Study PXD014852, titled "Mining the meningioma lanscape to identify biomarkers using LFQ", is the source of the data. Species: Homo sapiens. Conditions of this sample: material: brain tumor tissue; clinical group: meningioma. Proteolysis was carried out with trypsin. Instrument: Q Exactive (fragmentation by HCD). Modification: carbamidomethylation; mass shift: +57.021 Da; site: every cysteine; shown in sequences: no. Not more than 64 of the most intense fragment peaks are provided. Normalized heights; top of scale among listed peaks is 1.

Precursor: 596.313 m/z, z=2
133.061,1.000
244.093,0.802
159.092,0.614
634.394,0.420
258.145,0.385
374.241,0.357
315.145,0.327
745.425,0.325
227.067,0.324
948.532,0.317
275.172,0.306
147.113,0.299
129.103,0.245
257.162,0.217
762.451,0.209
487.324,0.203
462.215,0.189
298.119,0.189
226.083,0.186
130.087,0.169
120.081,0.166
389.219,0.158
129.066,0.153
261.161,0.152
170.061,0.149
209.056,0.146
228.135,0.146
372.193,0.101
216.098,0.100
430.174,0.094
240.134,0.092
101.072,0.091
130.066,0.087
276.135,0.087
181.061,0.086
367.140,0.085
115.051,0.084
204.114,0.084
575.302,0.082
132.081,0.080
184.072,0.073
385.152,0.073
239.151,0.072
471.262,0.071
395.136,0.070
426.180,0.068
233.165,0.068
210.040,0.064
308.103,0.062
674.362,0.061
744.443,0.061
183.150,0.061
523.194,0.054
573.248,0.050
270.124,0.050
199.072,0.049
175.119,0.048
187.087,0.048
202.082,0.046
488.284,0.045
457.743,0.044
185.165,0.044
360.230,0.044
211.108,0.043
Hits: {"DQWQFLVQK": 0.99}
Formula: C56H82N14O15 | Calculated mass: 1190.6084 Da | Intensity explained: 66% | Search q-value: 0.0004 | Cleavage: one end was not made by the enzyme
Assigned peaks: [(101.072, "Imm-Q"), (120.081, "Imm-F"), (129.103, "y1-H2O"), (130.087, "y1-NH3"), (147.113, "y1"), (159.092, "Imm-W"), (216.098, "a2"), (226.083, "b2-H2O"), (227.067, "b2-NH3"), (228.135, "int VQ"), (233.165, "int FL-CO"), (244.093, "b2"), (257.162, "y2-H2O"), (258.145, "y2-NH3"), (261.161, "int FL"), (275.172, "y2"), (276.135, "int QF"), (315.145, "int QW"), (360.230, "int FLV"), (374.241, "y3"), (389.219, "int QFL"), (430.174, "b3"), (462.215, "int WQF"), (487.324, "y4"), (575.302, "int WQFL"), (634.394, "y5"), (745.425, "y6-NH3"), (762.451, "y6"), (948.532, "y7")]